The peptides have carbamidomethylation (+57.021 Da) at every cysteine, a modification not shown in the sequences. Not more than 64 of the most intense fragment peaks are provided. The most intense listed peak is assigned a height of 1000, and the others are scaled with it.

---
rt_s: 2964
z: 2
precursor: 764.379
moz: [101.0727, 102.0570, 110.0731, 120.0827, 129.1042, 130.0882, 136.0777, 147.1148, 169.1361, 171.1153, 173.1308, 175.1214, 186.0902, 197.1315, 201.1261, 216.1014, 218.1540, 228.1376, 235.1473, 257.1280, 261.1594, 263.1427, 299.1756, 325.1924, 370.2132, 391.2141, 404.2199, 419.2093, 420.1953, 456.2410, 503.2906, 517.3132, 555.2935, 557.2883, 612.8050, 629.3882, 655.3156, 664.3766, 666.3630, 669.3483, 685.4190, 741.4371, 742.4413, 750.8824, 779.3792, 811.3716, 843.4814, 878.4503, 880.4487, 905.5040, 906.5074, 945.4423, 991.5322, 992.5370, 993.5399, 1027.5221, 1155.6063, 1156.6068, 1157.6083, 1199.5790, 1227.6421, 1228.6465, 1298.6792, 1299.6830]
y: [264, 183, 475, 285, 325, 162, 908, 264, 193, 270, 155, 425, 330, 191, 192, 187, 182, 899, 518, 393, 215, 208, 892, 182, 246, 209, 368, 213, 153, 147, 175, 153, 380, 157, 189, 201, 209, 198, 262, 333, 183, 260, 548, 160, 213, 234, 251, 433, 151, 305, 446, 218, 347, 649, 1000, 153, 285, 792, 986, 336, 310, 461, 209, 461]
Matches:
* ISQGDFDVYLENK - high
Modified residues: none
Elemental formula: C68H102N16O24
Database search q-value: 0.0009
Order not fixed by the main ion series: I1-S2, G4-D5, D7-Y9, L10-E11
Annotation: y1 +K at 147.11, y2 +N at 261.16, y4 +LE at 503.29, y7 +DVY at 880.45, y8 +F at 1027.52, y10 +GD at 1199.58, b2 +IS at 201.13, y1-H2O at 129.10, y1-NH3 at 130.09, y11-H2O^2 at 655.32, a2 at 173.13, imm(Q) at 101.07, imm(E) at 102.06, imm(F) at 120.08, imm(Y) at 136.08

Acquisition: The sample: material: bacterial cells; medium: meat simulation medium; time: exponential growth phase. The proteins underwent trypsin digestion. Data were collected with HCD fragmentation on Q Exactive HF-X.